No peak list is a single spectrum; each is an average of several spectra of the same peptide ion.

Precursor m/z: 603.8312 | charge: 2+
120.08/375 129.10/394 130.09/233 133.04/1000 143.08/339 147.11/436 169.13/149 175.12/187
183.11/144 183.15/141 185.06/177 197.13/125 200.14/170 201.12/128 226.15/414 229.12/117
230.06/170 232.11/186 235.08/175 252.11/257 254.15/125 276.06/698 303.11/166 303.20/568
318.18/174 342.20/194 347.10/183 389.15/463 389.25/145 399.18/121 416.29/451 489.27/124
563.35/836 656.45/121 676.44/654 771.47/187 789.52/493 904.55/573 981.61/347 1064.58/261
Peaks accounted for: imm. F 120.08 | y1-H2O 129.10 | y1-NH3 130.09 | imm. C(cam) 133.04 | b2 143.08 | y1 147.11 | int. DL-CO 201.12 | int. DL 229.12 | int. C(cam)D 276.06 | b3 303.11 | y3 303.20 | int. FLG 318.18 | int. DLI 342.20 | int. AC(cam)D 347.10 | int. C(cam)DL 389.15 | y4 416.29 | int. DLIF 489.27 | y5 563.35 | y6 676.44 | y7 789.52 | y8 904.55 | y9 1064.58
Peptide call: AAC(cam)DLIFLGVK, 99%
Bond coverage: 8 of 10 | Order not shown by the fragments: G9-V10

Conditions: In terms of species, the sample is from Escherichia coli. Fragmentation = HCD.